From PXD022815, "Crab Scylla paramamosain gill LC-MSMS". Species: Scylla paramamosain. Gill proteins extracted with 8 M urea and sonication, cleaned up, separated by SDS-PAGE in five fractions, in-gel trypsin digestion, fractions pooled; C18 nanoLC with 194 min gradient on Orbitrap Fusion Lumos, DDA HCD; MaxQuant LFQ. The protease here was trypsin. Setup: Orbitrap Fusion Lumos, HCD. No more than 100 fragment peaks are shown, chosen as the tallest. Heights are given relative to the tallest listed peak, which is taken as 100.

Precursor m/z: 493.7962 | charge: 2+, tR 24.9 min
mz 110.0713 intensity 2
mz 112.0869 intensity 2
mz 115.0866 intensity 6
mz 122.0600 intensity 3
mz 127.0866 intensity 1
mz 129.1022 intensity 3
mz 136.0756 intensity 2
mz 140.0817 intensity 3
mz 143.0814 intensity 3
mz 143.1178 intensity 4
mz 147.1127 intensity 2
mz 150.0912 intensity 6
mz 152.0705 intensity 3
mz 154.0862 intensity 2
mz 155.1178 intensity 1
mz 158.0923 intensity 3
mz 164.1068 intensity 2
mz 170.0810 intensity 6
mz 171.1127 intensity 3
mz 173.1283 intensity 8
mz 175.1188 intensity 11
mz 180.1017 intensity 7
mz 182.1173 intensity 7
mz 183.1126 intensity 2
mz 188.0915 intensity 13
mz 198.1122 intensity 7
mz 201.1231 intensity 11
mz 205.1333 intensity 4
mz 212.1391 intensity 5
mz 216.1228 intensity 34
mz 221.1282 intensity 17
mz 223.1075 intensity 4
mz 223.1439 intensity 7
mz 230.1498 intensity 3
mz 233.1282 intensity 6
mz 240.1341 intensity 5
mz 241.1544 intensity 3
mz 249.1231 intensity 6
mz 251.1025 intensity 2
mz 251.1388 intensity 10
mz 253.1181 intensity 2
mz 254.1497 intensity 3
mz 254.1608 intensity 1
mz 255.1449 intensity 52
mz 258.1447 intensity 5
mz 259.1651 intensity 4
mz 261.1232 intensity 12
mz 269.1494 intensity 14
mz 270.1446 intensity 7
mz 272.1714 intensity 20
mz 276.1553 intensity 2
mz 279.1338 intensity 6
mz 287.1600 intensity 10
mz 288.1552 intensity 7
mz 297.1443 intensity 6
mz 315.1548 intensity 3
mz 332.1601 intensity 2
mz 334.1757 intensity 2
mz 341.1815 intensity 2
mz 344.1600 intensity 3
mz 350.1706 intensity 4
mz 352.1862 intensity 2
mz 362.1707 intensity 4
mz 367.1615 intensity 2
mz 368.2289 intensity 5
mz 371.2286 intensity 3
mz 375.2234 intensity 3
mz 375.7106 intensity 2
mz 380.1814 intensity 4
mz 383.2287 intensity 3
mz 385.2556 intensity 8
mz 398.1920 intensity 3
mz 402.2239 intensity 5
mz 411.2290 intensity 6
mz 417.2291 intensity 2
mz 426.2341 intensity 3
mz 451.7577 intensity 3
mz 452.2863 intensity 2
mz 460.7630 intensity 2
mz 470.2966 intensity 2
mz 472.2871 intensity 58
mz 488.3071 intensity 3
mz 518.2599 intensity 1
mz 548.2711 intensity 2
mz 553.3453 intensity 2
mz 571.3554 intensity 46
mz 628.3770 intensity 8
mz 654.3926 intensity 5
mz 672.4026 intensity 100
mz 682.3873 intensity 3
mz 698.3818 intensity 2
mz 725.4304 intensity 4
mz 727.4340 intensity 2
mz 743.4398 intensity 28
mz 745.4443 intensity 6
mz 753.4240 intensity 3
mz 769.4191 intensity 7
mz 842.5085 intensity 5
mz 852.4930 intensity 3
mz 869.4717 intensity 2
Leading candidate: AAVGTVLVEK
How sure: 0.75
Close rivals: none in contention
Observed mass: 985.578 Da
Fragment matches: 147.1127 [y1], 276.1553 [y2], 375.2234 [y3], 488.3071 [y4], 745.4443 [y7], 143.0814 [b2], 129.1022 [y1-H2O], 258.1447 [y2-H2O], 470.2966 [y4-H2O], 727.4340 [y7-H2O], 115.0866 [a2]